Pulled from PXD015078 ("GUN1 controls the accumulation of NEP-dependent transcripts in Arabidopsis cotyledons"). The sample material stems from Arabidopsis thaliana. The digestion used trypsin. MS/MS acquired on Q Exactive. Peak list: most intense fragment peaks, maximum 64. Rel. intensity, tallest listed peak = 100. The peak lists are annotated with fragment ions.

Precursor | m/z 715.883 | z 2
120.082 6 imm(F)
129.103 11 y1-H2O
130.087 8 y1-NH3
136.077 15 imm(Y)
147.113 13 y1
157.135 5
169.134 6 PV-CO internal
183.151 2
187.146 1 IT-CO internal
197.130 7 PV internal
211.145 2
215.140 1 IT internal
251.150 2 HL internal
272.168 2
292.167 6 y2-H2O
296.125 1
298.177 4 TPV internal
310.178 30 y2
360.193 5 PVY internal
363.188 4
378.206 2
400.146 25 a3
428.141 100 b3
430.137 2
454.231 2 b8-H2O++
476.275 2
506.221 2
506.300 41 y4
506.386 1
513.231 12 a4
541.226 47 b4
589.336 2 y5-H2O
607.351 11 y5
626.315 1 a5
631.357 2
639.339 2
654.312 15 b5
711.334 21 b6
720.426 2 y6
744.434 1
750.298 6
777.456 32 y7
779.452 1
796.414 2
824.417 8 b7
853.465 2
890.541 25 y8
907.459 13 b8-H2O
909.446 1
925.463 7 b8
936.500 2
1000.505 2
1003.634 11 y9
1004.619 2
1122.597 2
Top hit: C(+39.99)FHLLGITPVYK
Certainty: 70%
Close rivals: something else 30%
Observed mass: 1429.751 Da